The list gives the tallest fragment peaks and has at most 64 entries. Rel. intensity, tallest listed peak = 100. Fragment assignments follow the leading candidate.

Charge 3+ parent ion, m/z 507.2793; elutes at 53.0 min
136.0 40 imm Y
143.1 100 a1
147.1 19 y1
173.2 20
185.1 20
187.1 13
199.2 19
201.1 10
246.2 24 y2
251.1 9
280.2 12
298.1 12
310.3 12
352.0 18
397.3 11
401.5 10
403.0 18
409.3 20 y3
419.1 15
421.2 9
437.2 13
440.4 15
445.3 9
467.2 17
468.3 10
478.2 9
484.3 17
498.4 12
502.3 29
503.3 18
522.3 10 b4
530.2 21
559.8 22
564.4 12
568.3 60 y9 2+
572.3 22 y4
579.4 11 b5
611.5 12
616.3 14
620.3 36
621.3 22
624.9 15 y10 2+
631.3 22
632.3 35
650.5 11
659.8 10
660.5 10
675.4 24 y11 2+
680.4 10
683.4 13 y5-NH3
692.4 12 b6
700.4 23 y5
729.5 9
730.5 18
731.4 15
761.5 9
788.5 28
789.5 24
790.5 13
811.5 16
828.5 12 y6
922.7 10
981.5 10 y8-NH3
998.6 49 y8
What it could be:
  (cam)-LTLHGLQQYYVK - highly likely
Modifications: carbamidomethylation on the N-terminus | Molecular formula: C71H110N18O19 | Calculated mass: 1518.8195 Da | Precursor mass error: -2.2 ppm | Cleavages seen: 11 of 11 | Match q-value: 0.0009

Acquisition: Organism of origin: Homo sapiens. Experimental condition: strain: HEK293 Flp-In T-REx; material: whole cell lysate; medium: SILAC DMEM high glucose with 10% dialyzed FBS; time: 72 h after siRNA transfection; silac mix: TRABD siRNA versus non-targeting siRNA. Protein cleavage by trypsin. Instrument = Orbitrap Ascend; fragmentation = HCD. The fragment scans are low resolution (about ±0.5 m/z).